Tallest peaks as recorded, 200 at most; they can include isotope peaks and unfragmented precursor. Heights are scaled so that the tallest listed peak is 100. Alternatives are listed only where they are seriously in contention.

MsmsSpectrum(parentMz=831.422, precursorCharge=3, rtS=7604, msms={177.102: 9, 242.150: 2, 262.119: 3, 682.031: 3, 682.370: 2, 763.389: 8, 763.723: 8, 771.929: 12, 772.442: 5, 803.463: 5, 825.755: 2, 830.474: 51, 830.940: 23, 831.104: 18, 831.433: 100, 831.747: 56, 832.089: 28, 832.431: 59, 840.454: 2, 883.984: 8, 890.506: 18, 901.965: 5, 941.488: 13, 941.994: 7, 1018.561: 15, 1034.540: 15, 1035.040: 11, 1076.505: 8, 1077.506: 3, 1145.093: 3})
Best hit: GFGYSVDSHGPVASLQSGGKLTATR
Confidence: 0.90
Mods: none
Molecular formula: C108H170N32O36
Theoretical neutral mass: 2491.2455 Da
Share of listed intensity explained: 28%
Bonds covered: 10 of 24
Protein: 3-phosphoshikimate 1-carboxyvinyltransferase (aroA, Q88M05)
Residues: 514-538
Neutral mass: 2491.244 Da
Peaks accounted for:
177.102  a2
242.150  LQ internal
262.119  b3
763.389  y23(3+)
763.723  y23(3+) iso1
771.929  y16(2+)
803.463  y8
825.755  precursor-17(3+)
840.454  y17(2+)
883.984  y18(2+)
890.506  y9
941.488  y19(2+)
941.994  y19(2+) iso1
1018.561  y10
1034.540  y21(2+)
1035.040  y21(2+) iso1

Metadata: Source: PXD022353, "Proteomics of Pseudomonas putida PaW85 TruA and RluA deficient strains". The origin of the sample is Pseudomonas putida KT2440. Sample details: strain: PaW85 (KT2440 isogenic); material: whole cells; genotype: rluA deletion; medium: M9 glucose + casamino acids; time: mid-log phase. The digestion used trypsin. Instrument = LTQ Orbitrap XL.